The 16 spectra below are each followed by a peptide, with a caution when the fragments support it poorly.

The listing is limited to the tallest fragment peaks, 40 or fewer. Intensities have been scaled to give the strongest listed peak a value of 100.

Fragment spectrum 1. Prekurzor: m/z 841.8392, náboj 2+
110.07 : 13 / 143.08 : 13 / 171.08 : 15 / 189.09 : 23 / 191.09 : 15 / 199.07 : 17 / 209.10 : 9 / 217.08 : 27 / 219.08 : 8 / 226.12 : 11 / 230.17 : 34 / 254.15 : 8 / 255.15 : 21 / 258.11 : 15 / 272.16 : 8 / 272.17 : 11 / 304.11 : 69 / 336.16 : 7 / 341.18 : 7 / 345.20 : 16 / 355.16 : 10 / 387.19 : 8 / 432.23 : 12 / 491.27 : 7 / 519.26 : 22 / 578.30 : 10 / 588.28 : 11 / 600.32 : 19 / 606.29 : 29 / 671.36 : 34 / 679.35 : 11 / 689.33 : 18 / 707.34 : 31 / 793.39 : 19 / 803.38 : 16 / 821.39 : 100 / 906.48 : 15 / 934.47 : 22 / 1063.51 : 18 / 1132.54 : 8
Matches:
* (tmt)-DSSSTNLESMDTS(ph) 40%
* (tmt)-DSSSTNLES(ph)MDTS 30%
* (tmt)-DSSSTNLESMDT(ph)S 25%
Taxon: Mus musculus | Precursor neutral mass: 1681.664 Da
Annotated peaks for the first candidate:
189.09  y2-H3PO4
191.09  int. SM-CO
199.07  int. ES-H2O
217.08  int. ES
219.08  int. SM
230.17  whole tag
304.11  y3-H3PO4
345.20  b1
432.23  b2
491.27  a3
519.26  b3
578.30  a4
588.28  b4-H2O
606.29  b4
679.35  a5
689.33  b5-H2O
707.34  b5
793.39  a6
803.38  b6-H2O
821.39  b6
906.48  a7
934.47  b7
1063.51  b8
1132.54  b9-H2O

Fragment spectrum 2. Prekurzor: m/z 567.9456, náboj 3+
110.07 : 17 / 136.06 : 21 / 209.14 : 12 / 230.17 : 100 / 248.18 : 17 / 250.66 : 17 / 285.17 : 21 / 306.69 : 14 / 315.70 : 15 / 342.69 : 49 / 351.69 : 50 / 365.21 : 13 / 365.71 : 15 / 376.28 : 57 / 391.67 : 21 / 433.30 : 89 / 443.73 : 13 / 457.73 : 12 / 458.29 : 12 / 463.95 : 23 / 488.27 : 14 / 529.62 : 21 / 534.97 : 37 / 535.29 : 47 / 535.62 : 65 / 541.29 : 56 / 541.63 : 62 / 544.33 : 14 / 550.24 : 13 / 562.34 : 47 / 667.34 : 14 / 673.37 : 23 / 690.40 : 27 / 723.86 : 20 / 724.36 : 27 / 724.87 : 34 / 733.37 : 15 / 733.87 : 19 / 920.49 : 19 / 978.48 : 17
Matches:
* (tmt)-NRS(ph)DTEQEGK(tmt) 98%
Theoretical neutral mass: 1700.8136 Da | Mass error: +0.8 ppm | Backbone bonds with an ion: 6 of 9 | Taxon: Mus musculus | Precursor neutral mass: 1700.815 Da | Residues the ladder does not order: N1-R2, S3-D4, T5-E6
Annotated peaks:
230.17  whole tag
250.66  b2++
285.17  b3-H3PO4++
342.69  b4-H3PO4++
376.28  y1
391.67  b4++
433.30  y2
457.73  b6-H3PO4++
535.29  parent-H3PO4+++
535.62  parent-H3PO4+++ isotope
544.33  y3-H2O
562.34  y3
673.37  y4-NH3
690.40  y4
920.49  y6

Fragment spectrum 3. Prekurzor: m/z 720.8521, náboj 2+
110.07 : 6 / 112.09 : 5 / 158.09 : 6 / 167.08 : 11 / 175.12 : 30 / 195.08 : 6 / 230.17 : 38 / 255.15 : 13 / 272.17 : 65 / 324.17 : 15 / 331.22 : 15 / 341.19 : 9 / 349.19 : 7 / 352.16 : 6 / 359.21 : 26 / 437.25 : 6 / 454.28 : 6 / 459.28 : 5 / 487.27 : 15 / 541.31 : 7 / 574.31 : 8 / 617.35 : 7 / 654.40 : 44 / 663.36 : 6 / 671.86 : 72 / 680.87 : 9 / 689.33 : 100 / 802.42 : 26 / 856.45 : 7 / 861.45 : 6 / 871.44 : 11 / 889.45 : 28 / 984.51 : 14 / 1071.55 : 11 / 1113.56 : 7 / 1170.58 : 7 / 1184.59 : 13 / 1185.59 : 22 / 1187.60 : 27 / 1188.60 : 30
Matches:
* (tmt)-EQSDISIS(ph)PR 99%
Theoretical neutral mass: 1439.6860 Da | Mass error: +2.5 ppm | Backbone bonds with an ion: 8 of 9 | Precursor neutral mass: 1439.690 Da | Residues the ladder does not order: I7-S8
Annotated peaks:
112.09  Imm-R-NH3
158.09  y1-NH3
175.12  y1
230.17  whole tag
255.15  y2-NH3
272.17  y2
331.22  a1
341.19  y3-H3PO4
359.21  b1
454.28  y4-H3PO4
459.28  a2
487.27  b2
541.31  y5-H3PO4
574.31  b3
654.40  y6-H3PO4
671.86  parent-H3PO4++
689.33  b4
802.42  b5
856.45  y8-H3PO4
861.45  a6
871.44  b6-H2O
889.45  b6
984.51  b7-H2O
1071.55  b8-H3PO4

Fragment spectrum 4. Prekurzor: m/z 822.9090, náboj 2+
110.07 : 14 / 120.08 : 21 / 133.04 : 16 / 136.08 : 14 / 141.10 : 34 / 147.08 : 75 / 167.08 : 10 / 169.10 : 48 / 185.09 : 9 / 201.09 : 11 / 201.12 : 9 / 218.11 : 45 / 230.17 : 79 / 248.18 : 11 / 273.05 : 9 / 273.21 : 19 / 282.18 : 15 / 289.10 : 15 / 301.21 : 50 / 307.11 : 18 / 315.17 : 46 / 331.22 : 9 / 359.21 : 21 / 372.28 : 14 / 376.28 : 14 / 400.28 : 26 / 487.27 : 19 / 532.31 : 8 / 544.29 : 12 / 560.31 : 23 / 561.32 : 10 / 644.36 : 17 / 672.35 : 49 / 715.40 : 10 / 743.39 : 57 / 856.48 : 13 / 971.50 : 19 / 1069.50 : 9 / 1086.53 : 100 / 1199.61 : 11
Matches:
* (tmt)-AVC(cam)S(ph)NIN(deam)EAK(tmt) 95%
Theoretical neutral mass: 1643.7996 Da | Mass error: +2.4 ppm | Backbone bonds with an ion: 4 of 9 | Taxon: Mus musculus | Precursor neutral mass: 1643.803 Da | Residues the ladder does not order: S4-A9
Annotated peaks:
133.04  Imm-C(cam)
230.17  whole tag
273.21  a1
301.21  b1
372.28  a2
376.28  y1
400.28  b2
532.31  a3
560.31  b3
561.32  b3 isotope
743.39  b5-H3PO4
856.48  b6-H3PO4
971.50  b7-H3PO4

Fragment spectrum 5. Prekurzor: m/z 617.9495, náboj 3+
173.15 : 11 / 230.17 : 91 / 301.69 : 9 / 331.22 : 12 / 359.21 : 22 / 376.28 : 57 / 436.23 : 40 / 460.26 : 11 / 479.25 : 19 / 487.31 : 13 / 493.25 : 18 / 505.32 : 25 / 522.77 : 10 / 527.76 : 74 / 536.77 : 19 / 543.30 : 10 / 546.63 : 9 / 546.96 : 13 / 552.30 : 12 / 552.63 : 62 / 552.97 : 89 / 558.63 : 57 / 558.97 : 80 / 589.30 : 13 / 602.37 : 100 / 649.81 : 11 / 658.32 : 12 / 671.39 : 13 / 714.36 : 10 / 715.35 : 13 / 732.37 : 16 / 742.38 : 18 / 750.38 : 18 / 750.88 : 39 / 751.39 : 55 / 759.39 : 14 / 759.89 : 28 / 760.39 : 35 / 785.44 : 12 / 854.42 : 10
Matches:
* (tmt)-ETES(ph)GRNS(ph)PEK(tmt) 95%
Theoretical neutral mass: 1850.8218 Da | Mass error: +2.6 ppm | Backbone bonds with an ion: 6 of 10 | Taxon: Mus musculus | Precursor neutral mass: 1850.827 Da | Residues the ladder does not order: S4-S8
Annotated peaks:
230.17  whole tag
301.69  y3++
331.22  a1
359.21  b1
376.28  y1
436.23  b6-H3PO4++
460.26  b2
487.31  y2-H2O
493.25  b7-H3PO4++
505.32  y2
589.30  b3
602.37  y3
658.32  b4-H3PO4
671.39  y4-H3PO4
715.35  b5-H3PO4
785.44  y5-H3PO4

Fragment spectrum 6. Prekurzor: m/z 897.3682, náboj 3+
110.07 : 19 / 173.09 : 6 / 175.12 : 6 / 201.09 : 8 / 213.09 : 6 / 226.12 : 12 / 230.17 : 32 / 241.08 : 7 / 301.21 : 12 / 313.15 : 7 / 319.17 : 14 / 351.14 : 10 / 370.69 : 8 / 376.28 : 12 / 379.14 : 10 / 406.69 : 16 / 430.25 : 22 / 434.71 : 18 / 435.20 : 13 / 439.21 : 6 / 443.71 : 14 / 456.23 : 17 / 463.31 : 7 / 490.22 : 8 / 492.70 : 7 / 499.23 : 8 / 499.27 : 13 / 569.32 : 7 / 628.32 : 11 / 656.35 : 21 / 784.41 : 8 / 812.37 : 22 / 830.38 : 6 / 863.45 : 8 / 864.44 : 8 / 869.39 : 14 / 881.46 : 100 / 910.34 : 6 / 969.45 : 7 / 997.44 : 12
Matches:
* (tmt)-AES(ph)ESDGQAEET(ph)ADPQSLHSGR 75%
* (tmt)-AES(ph)ES(ph)DGQAEETADPQSLHSGR 15%
Taxon: Mus musculus | Precursor neutral mass: 2689.083 Da
Annotated peaks for the first candidate:
110.07  Imm-H
173.09  int. AE-CO
175.12  y1
201.09  int. AE
213.09  int. DP
226.12  int. PQ
230.17  whole tag
301.21  b1
313.15  int. PQS
319.17  y3
430.25  b2
439.21  y4-NH3
456.23  y4
499.27  b3-H3PO4
569.32  y5
628.32  b4-H3PO4
656.35  y6
784.41  y7
830.38  b6-H3PO4
863.45  y8-H2O
864.44  y8-NH3
881.46  y8
910.34  b6-H2O

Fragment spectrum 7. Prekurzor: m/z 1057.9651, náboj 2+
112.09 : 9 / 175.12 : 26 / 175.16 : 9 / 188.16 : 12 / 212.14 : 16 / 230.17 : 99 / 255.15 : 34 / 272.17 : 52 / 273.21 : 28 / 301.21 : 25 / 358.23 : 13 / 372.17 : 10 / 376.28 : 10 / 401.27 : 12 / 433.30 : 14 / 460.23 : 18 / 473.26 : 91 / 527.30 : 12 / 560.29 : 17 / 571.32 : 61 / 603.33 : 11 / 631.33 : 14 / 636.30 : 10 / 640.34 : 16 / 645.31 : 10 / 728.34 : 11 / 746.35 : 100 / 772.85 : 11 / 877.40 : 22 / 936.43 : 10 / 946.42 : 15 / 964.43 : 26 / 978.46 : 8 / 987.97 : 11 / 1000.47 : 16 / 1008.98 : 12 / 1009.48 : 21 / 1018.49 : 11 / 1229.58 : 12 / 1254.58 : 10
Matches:
* (tmt)-AGDSADMSPC(cam)RS(ph)PTTPR 90%
* (tmt)-AGDSADMSPC(cam)RSPTT(ph)PR 5%
Theoretical neutral mass: 2113.9125 Da | Mass error: +1.5 ppm | Backbone bonds with an ion: 11 of 16 | Taxon: Mus musculus | Precursor neutral mass: 2113.916 Da | Residues the ladder does not order: P9-S12, P13-T15
Annotated peaks for the first candidate:
112.09  Imm-R-NH3
175.12  y1
230.17  whole tag
255.15  y2-NH3
272.17  y2
273.21  a1
301.21  b1
358.23  b2
473.26  b3
560.29  b4
571.32  y5
603.33  a5
631.33  b5
636.30  y11-H3PO4++
640.34  y6-H3PO4
728.34  b6-H2O
746.35  b6
772.85  y14-H3PO4++
877.40  b7
936.43  a8
946.42  b8-H2O
964.43  b8
1008.98  parent-H3PO4++
1009.48  parent-H3PO4++ isotope

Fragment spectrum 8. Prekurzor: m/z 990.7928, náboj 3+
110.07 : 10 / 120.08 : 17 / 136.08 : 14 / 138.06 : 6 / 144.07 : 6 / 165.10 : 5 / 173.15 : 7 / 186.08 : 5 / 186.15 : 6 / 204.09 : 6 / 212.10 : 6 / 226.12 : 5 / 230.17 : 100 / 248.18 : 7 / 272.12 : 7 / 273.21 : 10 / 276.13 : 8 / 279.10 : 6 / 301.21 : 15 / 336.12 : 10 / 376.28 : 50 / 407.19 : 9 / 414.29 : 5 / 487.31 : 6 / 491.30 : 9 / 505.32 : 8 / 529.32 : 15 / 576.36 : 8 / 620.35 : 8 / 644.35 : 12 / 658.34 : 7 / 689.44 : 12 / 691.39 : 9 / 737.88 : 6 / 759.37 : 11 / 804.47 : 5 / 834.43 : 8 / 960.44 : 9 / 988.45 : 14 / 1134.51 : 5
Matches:
* (tmt)-ALDDDNDEK(tmt)VS(ph)GSS(ph)DDLAEK(tmt) 35%
* (tmt)-ALDDDNDEK(tmt)VS(ph)GS(ph)SDDLAEK(tmt) 35%
* (tmt)-ALDDDNDEK(tmt)VSGS(ph)S(ph)DDLAEK(tmt) 30%
Taxon: Mus musculus | Precursor neutral mass: 2969.357 Da
Annotated peaks for the first candidate:
230.17  whole tag
273.21  a1
301.21  b1
376.28  y1
414.29  b2
487.31  y2-H2O
505.32  y2
529.32  b3
576.36  y3
644.35  b4
689.44  y4
737.88  b9++
759.37  b5
804.47  y5
960.44  a7
988.45  b7

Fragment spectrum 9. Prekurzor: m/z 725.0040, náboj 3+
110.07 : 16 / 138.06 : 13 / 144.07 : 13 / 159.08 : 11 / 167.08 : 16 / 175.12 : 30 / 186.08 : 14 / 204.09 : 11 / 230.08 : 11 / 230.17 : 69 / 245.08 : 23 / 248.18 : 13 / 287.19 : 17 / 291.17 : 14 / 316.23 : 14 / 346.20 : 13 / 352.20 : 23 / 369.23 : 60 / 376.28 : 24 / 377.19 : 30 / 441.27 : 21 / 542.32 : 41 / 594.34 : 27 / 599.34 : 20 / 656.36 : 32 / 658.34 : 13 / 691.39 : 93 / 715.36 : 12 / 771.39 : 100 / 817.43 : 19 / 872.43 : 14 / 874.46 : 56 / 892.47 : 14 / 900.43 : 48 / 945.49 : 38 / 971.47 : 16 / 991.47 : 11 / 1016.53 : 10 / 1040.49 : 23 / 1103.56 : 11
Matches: no reliable match
Precursor neutral mass: 2171.990 Da

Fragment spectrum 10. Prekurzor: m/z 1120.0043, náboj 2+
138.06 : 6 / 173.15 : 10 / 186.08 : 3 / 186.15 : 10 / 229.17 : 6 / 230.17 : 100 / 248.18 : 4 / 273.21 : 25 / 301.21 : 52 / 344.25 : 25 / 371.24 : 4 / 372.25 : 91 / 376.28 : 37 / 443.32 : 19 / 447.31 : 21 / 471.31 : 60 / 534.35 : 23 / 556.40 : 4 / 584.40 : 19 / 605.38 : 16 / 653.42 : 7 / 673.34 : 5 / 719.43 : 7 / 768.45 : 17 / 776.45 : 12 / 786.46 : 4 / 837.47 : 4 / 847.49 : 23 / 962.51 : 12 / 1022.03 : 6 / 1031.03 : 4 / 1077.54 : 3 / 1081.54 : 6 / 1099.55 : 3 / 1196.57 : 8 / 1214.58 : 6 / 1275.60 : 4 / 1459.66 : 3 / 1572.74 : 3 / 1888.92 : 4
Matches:
* (tmt)-AAVLS(ph)DS(ph)EDDAGNASAK(tmt) 99%
Theoretical neutral mass: 2237.9860 Da | Mass error: +3.6 ppm | Backbone bonds with an ion: 13 of 16 | Taxon: Mus musculus | Precursor neutral mass: 2237.994 Da | Residues the ladder does not order: S5-E8
Annotated peaks:
230.17  whole tag
273.21  a1
301.21  b1
344.25  a2
372.25  b2
376.28  y1
443.32  a3
447.31  y2
471.31  b3
534.35  y3
556.40  a4
584.40  b4
605.38  y4
653.42  b5-H3PO4
719.43  y5
768.45  b6-H3PO4
776.45  y6
847.49  y7
962.51  y8
1077.54  y9
1275.60  y11-H3PO4

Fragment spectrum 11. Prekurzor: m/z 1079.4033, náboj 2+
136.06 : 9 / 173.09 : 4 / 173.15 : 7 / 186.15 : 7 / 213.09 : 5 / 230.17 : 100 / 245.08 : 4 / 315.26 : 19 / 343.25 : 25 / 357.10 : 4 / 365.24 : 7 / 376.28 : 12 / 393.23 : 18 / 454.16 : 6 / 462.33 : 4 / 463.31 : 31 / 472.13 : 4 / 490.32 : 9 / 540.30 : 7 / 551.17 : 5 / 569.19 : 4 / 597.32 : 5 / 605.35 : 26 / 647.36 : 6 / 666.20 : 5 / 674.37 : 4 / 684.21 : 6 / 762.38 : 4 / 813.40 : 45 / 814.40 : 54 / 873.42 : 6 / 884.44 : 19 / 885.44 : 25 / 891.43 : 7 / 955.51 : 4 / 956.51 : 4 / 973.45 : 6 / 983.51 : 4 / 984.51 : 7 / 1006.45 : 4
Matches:
* (tmt)-LFDS(ph)S(ph)DDEDS(ph)DSK(tmt) 99%
Theoretical neutral mass: 2156.7883 Da | Mass error: +1.7 ppm | Backbone bonds with an ion: 5 of 12 | Taxon: Mus musculus | Precursor neutral mass: 2156.792 Da | Residues the ladder does not order: S4-D11
Annotated peaks:
230.17  whole tag
315.26  a1
343.25  b1
376.28  y1
462.33  a2
463.31  y2
490.32  b2
605.35  b3
647.36  y4-H3PO4
674.37  b4-H3PO4
762.38  y5-H3PO4
891.43  y6-H3PO4
1006.45  y7-H3PO4

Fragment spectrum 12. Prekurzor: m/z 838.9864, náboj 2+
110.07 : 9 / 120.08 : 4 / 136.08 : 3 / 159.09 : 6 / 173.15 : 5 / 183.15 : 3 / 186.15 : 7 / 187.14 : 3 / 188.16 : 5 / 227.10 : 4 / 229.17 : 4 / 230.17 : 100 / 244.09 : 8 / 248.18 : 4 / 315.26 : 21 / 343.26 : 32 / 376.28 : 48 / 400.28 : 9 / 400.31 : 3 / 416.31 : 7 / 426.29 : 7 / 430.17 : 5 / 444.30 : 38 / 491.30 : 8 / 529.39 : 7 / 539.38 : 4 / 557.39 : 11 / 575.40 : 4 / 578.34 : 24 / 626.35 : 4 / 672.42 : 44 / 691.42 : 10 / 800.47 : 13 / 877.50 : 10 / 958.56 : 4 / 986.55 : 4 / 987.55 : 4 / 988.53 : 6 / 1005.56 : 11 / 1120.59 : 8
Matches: none found
Precursor neutral mass: 1675.958 Da

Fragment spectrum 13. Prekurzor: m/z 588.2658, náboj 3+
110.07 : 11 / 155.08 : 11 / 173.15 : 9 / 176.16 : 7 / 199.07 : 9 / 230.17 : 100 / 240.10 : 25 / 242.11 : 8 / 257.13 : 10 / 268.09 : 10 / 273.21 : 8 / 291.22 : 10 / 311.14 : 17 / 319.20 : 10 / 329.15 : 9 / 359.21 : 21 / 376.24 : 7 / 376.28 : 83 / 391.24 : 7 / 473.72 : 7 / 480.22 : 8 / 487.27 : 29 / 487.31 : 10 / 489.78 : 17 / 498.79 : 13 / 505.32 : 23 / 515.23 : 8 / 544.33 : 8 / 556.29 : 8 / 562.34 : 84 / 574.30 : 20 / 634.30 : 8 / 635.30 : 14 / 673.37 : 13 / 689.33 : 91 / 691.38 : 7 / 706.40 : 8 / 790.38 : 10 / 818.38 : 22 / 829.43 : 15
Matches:
* (tmt)-EQSDESS(ph)EGEK(tmt) 65%
* (tmt)-EQSDES(ph)SEGEK(tmt) 35%
Taxon: Mus musculus | Precursor neutral mass: 1761.776 Da
Annotated peaks for the first candidate:
230.17  whole tag
359.21  b1
376.28  y1
487.27  b2
487.31  y2-H2O
505.32  y2
544.33  y3-H2O
556.29  b3-H2O
562.34  y3
574.30  b3
673.37  y4-H2O
689.33  b4
691.38  y4
790.38  a5
818.38  b5

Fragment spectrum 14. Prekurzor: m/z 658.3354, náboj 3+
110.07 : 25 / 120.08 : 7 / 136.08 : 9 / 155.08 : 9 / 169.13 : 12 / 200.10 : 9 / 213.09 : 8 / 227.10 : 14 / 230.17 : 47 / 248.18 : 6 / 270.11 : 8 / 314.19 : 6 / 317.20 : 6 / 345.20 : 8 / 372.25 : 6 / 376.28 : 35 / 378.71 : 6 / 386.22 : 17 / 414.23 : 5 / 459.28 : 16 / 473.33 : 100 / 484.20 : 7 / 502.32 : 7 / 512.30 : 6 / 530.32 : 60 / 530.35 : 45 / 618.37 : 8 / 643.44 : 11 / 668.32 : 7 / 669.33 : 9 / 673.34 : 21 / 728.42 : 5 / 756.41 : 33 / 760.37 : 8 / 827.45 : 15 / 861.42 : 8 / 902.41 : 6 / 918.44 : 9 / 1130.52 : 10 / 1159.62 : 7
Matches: unknown
Precursor neutral mass: 1971.984 Da

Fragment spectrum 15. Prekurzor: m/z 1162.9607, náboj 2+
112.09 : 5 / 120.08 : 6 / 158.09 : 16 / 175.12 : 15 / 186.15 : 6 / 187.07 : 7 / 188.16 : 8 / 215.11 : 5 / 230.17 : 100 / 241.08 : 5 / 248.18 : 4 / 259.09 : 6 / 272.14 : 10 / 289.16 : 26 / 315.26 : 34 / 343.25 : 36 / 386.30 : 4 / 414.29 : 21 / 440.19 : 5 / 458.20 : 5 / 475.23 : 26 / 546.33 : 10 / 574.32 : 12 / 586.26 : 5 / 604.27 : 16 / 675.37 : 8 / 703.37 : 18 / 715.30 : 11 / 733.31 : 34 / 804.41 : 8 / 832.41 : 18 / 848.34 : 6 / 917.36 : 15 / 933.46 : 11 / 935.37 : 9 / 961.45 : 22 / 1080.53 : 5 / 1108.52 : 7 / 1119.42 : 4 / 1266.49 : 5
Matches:
* (tmt)-IAC(cam)EEEFSDS(ph)DEEGEGGR 60%
* (tmt)-IAC(cam)EEEFS(ph)DSDEEGEGGR 40%
Taxon: Mus musculus | Precursor neutral mass: 2323.907 Da
Annotated peaks for the first candidate:
112.09  Imm-R-NH3
120.08  Imm-F
158.09  y1-NH3
175.12  y1
187.07  int. EG
215.11  y2-NH3
230.17  whole tag
241.08  int. EE-H2O
259.09  int. EE
272.14  y3-NH3
289.16  y3
315.26  a1
343.25  b1
386.30  a2
414.29  b2
458.20  y5-NH3
475.23  y5
546.33  a3
574.32  b3
586.26  y6-H2O
604.27  y6
675.37  a4
703.37  b4
715.30  y7-H2O
733.31  y7
804.41  a5
832.41  b5
848.34  y8
917.36  y9-H3PO4
933.46  a6
961.45  b6
1080.53  a7
1108.52  b7
1119.42  y11-H3PO4
1266.49  y12-H3PO4

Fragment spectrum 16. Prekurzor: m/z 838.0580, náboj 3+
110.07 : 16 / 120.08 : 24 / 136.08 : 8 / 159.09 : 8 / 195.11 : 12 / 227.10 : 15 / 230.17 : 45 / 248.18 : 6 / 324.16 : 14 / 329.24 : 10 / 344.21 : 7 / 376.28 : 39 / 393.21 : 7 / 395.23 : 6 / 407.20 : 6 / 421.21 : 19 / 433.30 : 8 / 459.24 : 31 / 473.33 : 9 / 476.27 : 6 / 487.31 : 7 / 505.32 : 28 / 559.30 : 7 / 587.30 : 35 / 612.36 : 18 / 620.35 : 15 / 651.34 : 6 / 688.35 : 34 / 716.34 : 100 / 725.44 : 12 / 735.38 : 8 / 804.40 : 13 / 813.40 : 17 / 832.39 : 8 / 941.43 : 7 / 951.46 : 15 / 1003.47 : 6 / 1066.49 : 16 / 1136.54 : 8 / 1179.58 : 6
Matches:
* (tmt)-NDQEPPPEVLDFS(ph)DDEK(tmt) 99%
Theoretical neutral mass: 2511.1460 Da | Mass error: +2.5 ppm | Backbone bonds with an ion: 10 of 16 | Taxon: Mus musculus | Precursor neutral mass: 2511.152 Da | Residues the ladder does not order: P6-E8, V9-S13
Annotated peaks:
120.08  Imm-F
195.11  int. PP
227.10  int. EP
230.17  whole tag
324.16  int. EPP
344.21  b1
376.28  y1
421.21  int. EPPP
459.24  b2
487.31  y2-H2O
505.32  y2
559.30  a3
587.30  b3
620.35  y3
651.34  int. PPEVLD
688.35  a4
716.34  b4
735.38  y4
804.40  y5-H3PO4
813.40  b5
951.46  y6-H3PO4
1066.49  y7-H3PO4
1136.54  b8
1179.58  y8-H3PO4

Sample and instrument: The sample analysed here came from Mus musculus. The study examines signaling changes underlying beta-cell dysfunction in obese diabetic db/db mice and their recovery toward a normal phenotype when moved from a hyperglycemic to a euglycemic environment. Pancreatic islets from db/db and wild-type mice were profiled by TMT-based quantitative phosphoproteomics and sialylated N-glycopeptide proteomics.